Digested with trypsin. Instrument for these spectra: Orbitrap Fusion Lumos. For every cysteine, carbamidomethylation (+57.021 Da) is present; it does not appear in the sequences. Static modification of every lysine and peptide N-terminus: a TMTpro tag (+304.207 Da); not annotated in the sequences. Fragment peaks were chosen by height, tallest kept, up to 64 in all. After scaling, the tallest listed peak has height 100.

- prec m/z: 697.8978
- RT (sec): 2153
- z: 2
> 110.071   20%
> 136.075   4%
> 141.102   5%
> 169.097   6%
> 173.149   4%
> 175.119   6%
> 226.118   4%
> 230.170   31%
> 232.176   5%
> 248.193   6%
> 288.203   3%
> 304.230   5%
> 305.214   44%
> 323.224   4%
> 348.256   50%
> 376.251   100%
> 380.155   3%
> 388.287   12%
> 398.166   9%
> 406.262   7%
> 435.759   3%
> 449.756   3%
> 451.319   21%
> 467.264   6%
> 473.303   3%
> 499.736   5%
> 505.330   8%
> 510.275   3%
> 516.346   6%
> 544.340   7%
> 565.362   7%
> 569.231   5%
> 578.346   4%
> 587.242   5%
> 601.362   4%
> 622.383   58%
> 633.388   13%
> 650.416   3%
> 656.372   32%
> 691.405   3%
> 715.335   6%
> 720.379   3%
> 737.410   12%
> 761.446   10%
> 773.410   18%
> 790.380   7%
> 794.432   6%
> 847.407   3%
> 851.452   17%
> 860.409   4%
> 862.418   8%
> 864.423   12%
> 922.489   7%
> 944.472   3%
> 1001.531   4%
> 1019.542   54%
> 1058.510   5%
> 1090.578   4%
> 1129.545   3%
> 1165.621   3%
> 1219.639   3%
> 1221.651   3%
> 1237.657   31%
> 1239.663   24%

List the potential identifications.
1. APAGGN[Deamidated]GNK 99%

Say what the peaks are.
b1 at 376.251, y3 at 622.383, y8 at 1019.542, a1 at 348.256, intact tag at 305.214, y1 at 451.319, b6 at 773.410, y6 at 851.452, y4 at 737.410, internal PAGGN[Deamidated] at 398.166, y2 at 565.362, b3 at 544.340, y7 at 922.489, a3 at 516.346, internal PA at 169.097, y5 at 794.432, internal PA-CO at 141.102, b4 at 601.362, internal PAG at 226.118, y8^2 at 510.275, b8 at 944.472, y4-NH3 at 720.379, b2 at 473.303